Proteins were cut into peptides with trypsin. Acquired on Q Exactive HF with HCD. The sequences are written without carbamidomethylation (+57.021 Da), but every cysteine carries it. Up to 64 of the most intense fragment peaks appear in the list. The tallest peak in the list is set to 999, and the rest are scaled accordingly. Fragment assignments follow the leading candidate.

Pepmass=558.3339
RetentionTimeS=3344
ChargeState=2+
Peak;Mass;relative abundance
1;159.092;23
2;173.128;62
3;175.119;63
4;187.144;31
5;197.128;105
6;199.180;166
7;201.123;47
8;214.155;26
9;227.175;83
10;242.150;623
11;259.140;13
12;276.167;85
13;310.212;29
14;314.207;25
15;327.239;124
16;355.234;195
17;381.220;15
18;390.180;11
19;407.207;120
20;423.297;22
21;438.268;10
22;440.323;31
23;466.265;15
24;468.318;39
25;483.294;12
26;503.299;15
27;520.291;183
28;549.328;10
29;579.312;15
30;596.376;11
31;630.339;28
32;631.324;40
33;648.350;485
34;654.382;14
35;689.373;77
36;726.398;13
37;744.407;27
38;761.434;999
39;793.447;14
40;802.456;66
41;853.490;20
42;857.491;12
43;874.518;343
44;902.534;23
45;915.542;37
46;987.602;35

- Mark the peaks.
  175.119: y1; 276.167: y2; 407.207: y3; 520.291: y4; 648.350: y5; 761.434: y6; 381.220: y6^2; 874.518: y7; 987.602: y8; 242.150: b3; 355.234: b4; 468.318: b5; 596.376: b6; 259.140: y2-NH3; 390.180: y3-NH3; 630.339: y5-H2O; 631.324: y5-NH3; 744.407: y6-NH3; 857.491: y7-NH3; 214.155: a3; 327.239: a4; 440.323: a5; 549.328: precursor-H2O^2; 199.180: int(LI-CO); 227.175: int(LI)

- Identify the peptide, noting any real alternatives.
  GALILQLMTR
Confidence in the match: confident
Other candidates: nothing close

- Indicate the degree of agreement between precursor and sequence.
  The mass error is 0.0 ppm, as the calculated m/z is 558.3339.

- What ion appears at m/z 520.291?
  Ion y4 is the peak at m/z 520.291: the last 4 residues (LMTR), charge 1+.

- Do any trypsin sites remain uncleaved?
  No, none.